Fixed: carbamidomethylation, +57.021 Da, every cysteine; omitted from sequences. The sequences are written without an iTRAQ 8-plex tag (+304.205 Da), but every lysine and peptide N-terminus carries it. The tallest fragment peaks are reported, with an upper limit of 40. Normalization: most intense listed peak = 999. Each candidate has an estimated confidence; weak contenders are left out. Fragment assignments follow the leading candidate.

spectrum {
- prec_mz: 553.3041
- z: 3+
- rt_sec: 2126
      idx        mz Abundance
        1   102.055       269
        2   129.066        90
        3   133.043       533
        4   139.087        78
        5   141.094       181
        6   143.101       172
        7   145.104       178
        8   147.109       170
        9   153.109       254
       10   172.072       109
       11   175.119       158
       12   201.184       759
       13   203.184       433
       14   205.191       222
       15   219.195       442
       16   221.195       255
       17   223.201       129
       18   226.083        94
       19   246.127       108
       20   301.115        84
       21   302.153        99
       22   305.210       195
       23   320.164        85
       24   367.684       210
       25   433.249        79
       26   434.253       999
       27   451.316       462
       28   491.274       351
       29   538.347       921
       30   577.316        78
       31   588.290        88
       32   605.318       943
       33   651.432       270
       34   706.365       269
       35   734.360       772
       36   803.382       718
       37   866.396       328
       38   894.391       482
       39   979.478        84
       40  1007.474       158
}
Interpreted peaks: 451.316 [y1 +K], 538.347 [y2 +S], 651.432 [y3 +L], 434.253 [b1 +E], 491.274 [b2 +G], 605.318 [b3 +N], 734.360 [b4 +E], 894.391 [b5 +C], 1007.474 [b6 +L], 588.290 [b3-NH3], 577.316 [a3], 706.365 [a4], 866.396 [a5], 979.478 [a6], 172.072 [internal GN], 301.115 [internal GNE], 102.055 [imm(E)], 133.043 [imm(C(cam))], 305.210 [intact tag]
Match: EGNECLLSK (0.99)
Molecular formula: C56[13C]14H120N18[15N]2O23S; Error: -3.7 ppm; Intensity explained: 60%; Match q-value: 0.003; Protein: Dual E2 ubiquitin-conjugating enzyme/E3 ubiquitin-protein ligase BIRC6 (Birc6, A0A0G2JZ53); Residues: 1446-1454; Measured neutral mass: 1656.890 Da; Order taken from the database: none

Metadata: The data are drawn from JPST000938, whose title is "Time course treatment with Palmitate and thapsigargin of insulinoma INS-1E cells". The sample derives from Rattus rattus. Proteins digested, iTRAQ 8-plex labelled, pooled, fractionated by liquid chromatography (fractions each run separately), analysed by LC-MS/MS on LTQ Orbitrap Velos. Experimental condition: material: INS-1E insulinoma cells; strain: INS-1E. Protease: trypsin. Spectra from LTQ Orbitrap Velos, fragmentation method HCD.